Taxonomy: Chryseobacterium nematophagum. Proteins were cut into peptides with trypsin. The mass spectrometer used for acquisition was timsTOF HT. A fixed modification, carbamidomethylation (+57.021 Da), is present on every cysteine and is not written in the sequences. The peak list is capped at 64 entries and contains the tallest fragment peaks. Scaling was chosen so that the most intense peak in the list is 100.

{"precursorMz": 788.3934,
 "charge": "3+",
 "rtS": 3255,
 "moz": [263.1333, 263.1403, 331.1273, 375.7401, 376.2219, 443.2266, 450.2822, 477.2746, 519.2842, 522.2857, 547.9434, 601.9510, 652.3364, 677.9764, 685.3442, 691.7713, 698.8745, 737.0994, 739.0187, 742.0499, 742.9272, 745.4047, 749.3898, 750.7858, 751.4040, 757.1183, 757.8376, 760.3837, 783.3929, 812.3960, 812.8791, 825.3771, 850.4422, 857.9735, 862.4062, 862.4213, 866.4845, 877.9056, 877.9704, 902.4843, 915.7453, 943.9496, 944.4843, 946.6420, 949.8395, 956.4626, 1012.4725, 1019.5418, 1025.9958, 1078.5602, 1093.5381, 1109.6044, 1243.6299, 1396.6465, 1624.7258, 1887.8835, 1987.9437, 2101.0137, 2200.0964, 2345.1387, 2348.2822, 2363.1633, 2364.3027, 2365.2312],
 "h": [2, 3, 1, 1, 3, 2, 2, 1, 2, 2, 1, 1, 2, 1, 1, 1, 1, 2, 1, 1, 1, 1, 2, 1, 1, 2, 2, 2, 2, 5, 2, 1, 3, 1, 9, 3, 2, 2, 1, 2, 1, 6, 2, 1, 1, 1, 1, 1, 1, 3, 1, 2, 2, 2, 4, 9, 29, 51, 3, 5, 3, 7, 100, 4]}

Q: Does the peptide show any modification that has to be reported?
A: No, none.

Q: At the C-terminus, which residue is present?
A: Lysine [K].

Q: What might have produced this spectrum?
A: YVITYVLDNCKDDLEFLDK (99%)

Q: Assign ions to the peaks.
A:
263.1403: b2+
376.2219: b3+
477.2746: b4+
522.2857: y4+
685.3442: b11++
812.8791: y13++
862.4213: y14++
943.9496: y15++
1396.6465: y11+
1624.7258: y13+
1987.9437: y16+
2101.0137: y17+
2200.0964: y18+
2363.1633: prec+

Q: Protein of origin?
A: Asparagine--tRNA ligase (asnS, A0A3M7TF71), residues 270 to 288.

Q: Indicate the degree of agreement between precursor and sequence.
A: By calculation the m/z is 788.3874, which means an error of +7.7 ppm.

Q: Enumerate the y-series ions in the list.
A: y4, y11, y13, y14, y15, y16, y17 and y18.